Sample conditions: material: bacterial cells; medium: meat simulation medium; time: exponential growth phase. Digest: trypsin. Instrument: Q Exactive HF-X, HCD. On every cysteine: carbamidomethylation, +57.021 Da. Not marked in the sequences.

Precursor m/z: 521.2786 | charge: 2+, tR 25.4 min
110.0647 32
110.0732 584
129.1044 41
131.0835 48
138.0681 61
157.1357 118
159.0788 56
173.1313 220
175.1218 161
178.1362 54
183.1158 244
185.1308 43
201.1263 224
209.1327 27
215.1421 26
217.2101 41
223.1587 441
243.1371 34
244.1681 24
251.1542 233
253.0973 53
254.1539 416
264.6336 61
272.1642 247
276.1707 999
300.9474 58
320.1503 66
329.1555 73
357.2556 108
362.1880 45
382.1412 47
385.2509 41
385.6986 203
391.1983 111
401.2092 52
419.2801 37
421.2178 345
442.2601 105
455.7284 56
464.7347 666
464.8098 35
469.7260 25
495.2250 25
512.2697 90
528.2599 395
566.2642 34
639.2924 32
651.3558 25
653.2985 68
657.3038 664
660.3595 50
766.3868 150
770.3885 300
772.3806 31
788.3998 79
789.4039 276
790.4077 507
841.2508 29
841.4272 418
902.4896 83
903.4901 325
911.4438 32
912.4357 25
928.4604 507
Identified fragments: y1 = 175.1218 | y2 = 276.1707 | y3 = 391.1983 | y4 = 528.2599 | y4++ = 264.6336 | y5 = 657.3038 | y5++ = 329.1555 | y6 = 770.3885 | y6++ = 385.6986 | y7 = 841.4272 | y7++ = 421.2178 | y8 = 928.4604 | y8++ = 464.7347 | b2 = 201.1263 | b3 = 272.1642 | b4 = 385.2509 | b6 = 651.3558 | b7 = 766.3868 | y5-H2O = 639.2924 | y5-H2O++ = 320.1503 | y8-H2O++ = 455.7284 | b2-H2O = 183.1158 | b3-H2O = 254.1539 | a2 = 173.1313 | a3 = 244.1681 | a4 = 357.2556 | prec-H2O++ = 512.2697 | internal-SA-CO = 131.0835 | internal-AI-CO = 157.1357 | internal-SA = 159.0788 | internal-AI = 185.1308 | internal-IE-CO = 215.1421 | internal-IE = 243.1371 | internal-HD = 253.0973 | internal-EHD = 382.1412 | internal-SAIE = 401.2092 | internal-IEHD = 495.2250 | Imm-H = 110.0732
Shortlist:
#1 ISAIEHDTR (99%)
PTMs: none; Molecular formula: C43H72N14O16; Monoisotopic mass: 1040.5251 Da; Matched intensity: 74%; Bonds covered: 8 of 8; Taxon: Brochothrix thermosphacta